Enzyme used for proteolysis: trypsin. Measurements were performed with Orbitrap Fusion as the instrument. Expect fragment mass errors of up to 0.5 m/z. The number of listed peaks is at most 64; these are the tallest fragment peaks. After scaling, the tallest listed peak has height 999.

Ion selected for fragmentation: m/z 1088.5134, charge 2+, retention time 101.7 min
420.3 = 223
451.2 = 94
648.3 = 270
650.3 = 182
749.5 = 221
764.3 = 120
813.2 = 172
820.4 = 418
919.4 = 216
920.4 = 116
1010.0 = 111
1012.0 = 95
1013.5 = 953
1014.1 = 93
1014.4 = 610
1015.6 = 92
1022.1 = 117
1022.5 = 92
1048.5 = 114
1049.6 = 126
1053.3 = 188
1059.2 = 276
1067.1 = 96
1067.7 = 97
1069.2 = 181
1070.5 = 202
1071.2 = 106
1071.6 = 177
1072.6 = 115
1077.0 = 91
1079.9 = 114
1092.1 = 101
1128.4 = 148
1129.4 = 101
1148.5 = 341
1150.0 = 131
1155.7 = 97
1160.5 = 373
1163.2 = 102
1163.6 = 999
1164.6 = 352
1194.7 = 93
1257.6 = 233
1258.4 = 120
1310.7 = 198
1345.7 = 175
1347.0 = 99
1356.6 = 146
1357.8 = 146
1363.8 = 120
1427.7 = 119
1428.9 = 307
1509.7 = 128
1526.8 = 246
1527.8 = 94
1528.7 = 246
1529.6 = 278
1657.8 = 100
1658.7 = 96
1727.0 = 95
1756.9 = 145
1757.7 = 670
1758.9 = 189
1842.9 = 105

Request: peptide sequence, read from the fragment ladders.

Precursor at m/z 1088.5134 and 2+, hence neutral mass 2175.012 Da.

y ions in order from the C-terminus, measured from water plus a proton (19.018):
y? 650.3: +631.3 = a gap, left open
y? 813.2: +162.9 = Y
y? 1013.5: +200.3 = a gap that fits A + E, or L/I + S, or T + V (order open)
y? 1128.4: +114.9 = D
y? 1257.6: +129.2 = E
y? 1356.6: +99.0 = V
y? 1427.7: +71.1 = A
y? 1528.7: +101.0 = T
y? 1657.8: +129.1 = E
y? 1756.9: +99.1 = V
Between the last y ion and the whole peptide (MH+): 419.1 = D with the terminal +304.21

b series, read from the N-terminus, starting from a proton (1.007):
b1 420.3: +419.3 = D with the terminal +304.21
b3 648.3: +228.0 = a gap that fits D + L/I, or E + V, or M + P, or N + N (order open)
b4 749.5: +101.2 = T
b5 820.4: +70.9 = A
b6 919.4: +99.0 = V
b7 1048.5: +129.1 = E
b8 1163.6: +115.1 = D
b10 1363.8: +200.2 = a gap that fits A + E, or L/I + S, or T + V (order open)
b11 1526.8: +163.0 = Y
From the last b ion to the whole peptide (MH+ - H2O): 631.2 = a gap, left open

Combined: (tmtpro)-DVETAVED[gap 200.2]Y[gap 631.3]. These steps give only the mass of each gap.

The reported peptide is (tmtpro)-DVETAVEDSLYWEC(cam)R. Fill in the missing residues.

- SL: calculated 200.116, observed 200.2
- WEC(cam)R: calculated 631.254, observed 631.3
Total: 2175.011 Da calculated, 2175.012 Da from the precursor.

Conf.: high
Fragment annotation: 650.3 = y4 | 813.2 = y5 | 1013.5 = y7 | 1128.4 = y8 | 1257.6 = y9 | 1356.6 = y10 | 1427.7 = y11 | 1528.7 = y12 | 1657.8 = y13 | 1756.9 = y14 | 420.3 = b1 | 648.3 = b3 | 749.5 = b4 | 820.4 = b5 | 919.4 = b6 | 1048.5 = b7 | 1163.6 = b8 | 1363.8 = b10 | 1526.8 = b11 | 1345.7 = b10-H2O | 920.4 = b6 isotope | 1129.4 = y8 isotope | 1164.6 = b8 isotope | 1527.8 = b11 isotope | 1529.6 = y12 isotope | 1658.7 = y13 isotope